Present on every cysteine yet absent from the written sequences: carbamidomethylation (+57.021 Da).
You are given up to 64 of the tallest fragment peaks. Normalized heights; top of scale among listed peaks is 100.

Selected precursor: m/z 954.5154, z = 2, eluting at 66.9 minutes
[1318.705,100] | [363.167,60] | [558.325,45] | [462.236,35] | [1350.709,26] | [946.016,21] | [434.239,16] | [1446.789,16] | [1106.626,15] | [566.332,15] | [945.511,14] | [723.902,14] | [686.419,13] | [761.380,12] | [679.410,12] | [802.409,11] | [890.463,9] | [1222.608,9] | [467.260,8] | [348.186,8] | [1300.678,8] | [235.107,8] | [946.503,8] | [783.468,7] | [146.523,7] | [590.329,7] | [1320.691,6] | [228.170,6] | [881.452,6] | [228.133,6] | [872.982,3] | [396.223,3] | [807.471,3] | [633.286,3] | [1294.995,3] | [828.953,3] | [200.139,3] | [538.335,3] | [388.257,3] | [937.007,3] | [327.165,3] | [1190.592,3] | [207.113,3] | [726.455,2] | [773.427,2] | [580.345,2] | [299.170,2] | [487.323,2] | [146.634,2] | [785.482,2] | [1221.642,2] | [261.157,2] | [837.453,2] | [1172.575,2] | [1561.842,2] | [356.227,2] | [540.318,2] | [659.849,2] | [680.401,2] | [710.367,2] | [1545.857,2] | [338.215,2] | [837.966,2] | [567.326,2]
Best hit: YAQVKPDGTYVKPLSNK
Match probability: 99%
Modifications: none; Elemental formula: C87H138N22O26; Calculated monoisotopic mass: 1907.0153 Da; Matched intensity: 79%; Precursor neutral mass: 1907.016 Da
Peak assignments:
mz,ion
200.14,internal-QV-28
207.11,a2
228.13,internal-QV
228.17,internal-VK
235.11,b2
261.16,y2
299.17,internal-AQV
348.19,y3
356.23,internal-QVK
363.17,b3
434.24,a4
462.24,b4
540.32,y5-18
558.33,y5
590.33,b5
633.29,internal-PDGTYV
659.85,y12^2
686.42,y6
723.90,y13^2
773.43,y14^2
785.48,y7
802.41,b7
828.95,y15-17^2
837.45,y15^2
872.98,y16^2
881.45,b16^2
945.51,parent-18^2
946.02,parent-17^2
1106.63,y10
1221.64,y11
1222.61,b11
1300.68,y12-18
1318.71,y12
1350.71,b12
1446.79,y13
1545.86,y14

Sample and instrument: Biological source: Mus musculus. Experimental condition: material: primary hepatocytes; genotype: liver-specific Cluh knockout. Proteins were cut into peptides with trypsin. How were the spectra acquired? On Q Exactive, using HCD.